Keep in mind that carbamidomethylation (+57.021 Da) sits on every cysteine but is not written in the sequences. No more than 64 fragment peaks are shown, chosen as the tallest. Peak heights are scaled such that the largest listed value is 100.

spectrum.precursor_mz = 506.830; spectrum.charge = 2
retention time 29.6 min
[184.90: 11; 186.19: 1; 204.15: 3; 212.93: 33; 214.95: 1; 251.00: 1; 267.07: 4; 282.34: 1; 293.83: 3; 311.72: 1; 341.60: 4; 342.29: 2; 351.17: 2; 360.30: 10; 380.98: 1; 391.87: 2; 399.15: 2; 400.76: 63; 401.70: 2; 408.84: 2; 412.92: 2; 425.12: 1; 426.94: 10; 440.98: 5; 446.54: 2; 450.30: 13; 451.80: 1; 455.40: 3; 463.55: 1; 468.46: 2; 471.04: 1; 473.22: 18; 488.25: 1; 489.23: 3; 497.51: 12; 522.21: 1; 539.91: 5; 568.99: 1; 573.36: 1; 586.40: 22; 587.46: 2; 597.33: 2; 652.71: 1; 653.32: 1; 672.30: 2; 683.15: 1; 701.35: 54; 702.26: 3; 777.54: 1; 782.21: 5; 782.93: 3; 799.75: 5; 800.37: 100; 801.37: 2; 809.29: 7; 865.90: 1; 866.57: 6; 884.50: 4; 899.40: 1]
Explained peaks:
184.90,a2
204.15,y2
212.93,b2
293.83,y5++
360.30,y3
400.76,y7++
426.94,b4
450.30,y8++
473.22,y4
497.51,p-H2O++
586.40,y5
587.46,y5 M+1
701.35,y6
702.26,y6 M+1
800.37,y7
801.37,y7 M+1
809.29,b7
866.57,b8
Candidates:
1. LVVDLIRGK, 0.99
Modified residues: none; Cleavages seen: 8 of 8; Source protein: Large ribosomal subunit protein uL22 (rplV, A0A2T5IP96); Protein positions: 24-32; Stretches of unproven order: none

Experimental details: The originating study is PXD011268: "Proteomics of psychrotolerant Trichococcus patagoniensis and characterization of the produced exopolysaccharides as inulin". Derived from Trichococcus patagoniensis. The sample: strain: DSM 18806T; material: cells; treatment: growth at 30 °C; extract: French press lysate, in-gel tryptic digest; fraction: gel slice d. The digestion used trypsin. Run on LTQ Orbitrap, fragmented with CID. Expect fragment mass errors of up to 0.5 m/z.